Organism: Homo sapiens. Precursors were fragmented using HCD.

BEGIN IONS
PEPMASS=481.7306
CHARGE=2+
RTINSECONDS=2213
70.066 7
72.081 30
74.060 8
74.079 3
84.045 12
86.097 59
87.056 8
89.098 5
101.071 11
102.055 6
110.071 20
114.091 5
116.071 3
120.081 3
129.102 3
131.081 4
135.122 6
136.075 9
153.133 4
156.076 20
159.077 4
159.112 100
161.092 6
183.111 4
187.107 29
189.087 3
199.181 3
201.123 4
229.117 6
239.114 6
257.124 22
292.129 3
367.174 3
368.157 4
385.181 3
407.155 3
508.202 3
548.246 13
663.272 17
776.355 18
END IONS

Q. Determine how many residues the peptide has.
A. The peptide has 8 residues.

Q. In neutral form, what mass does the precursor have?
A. 961.447 Da, which is the difference m/z − 1.00728 multiplied by 2.

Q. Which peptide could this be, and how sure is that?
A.
- SVIDYQTH 99%

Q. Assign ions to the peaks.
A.
72.081	immonium V
74.060	immonium T
84.045	immonium Q-NH3
86.097	immonium L/I
101.071	immonium Q
110.071	immonium H
136.075	immonium Y
156.076	y1
159.112	a2
187.107	b2
201.123	int ID-CO
229.117	int ID
239.114	y2-H2O
257.124	y2
292.129	int YQ
367.174	y3-H2O
368.157	y3-NH3
385.181	y3
407.155	int DYQ
508.202	int DYQT
548.246	y4
663.272	y5
776.355	y6